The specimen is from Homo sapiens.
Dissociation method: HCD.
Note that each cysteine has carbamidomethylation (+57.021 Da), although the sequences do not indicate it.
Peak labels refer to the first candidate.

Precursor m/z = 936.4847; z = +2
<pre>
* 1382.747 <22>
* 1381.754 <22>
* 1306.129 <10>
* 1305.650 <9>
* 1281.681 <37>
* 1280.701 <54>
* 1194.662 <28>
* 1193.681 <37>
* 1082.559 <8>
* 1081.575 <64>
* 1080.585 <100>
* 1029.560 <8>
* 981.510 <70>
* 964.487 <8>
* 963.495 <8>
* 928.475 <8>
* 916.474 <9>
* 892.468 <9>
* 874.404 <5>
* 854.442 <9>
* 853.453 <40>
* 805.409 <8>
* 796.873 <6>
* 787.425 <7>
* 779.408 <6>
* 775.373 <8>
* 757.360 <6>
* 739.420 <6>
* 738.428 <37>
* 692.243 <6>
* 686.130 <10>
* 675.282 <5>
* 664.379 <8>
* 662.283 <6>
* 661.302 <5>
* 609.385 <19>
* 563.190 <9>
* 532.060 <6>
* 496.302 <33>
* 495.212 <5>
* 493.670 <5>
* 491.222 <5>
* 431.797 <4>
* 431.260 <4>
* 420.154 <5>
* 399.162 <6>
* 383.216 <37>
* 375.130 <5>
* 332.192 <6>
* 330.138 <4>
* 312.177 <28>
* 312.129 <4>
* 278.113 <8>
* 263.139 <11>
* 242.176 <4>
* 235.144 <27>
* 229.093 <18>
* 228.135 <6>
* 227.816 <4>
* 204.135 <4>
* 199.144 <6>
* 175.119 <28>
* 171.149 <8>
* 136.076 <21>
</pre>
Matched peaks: 1080.585 y9, 981.510 y8, 1280.701 y11, 853.453 y7, 738.428 y6, 383.216 y3, 1193.681 y10, 496.302 y4, 312.177 y2, 175.119 y1, 235.144 a2, 1382.747 y12 iso1, 1381.754 y12, 136.076 imm Y, 609.385 y5, 229.093 int(NN), 263.139 b2, 964.487 y8-NH3, 278.113 int(YN), 775.373 b7-NH3, 963.495 y8-H2O, 805.409 y14^2, 228.135 int(VQ), 662.283 b6-NH3, 491.222 b4, 661.302 b6-H2O
Candidate sequences: {"VYNNTSIVQDEILAHR": "confident"}
Molecular formula: C81H130N24O27
Calculated mass: 1870.9537 Da
Precursor mass error: +0.6 ppm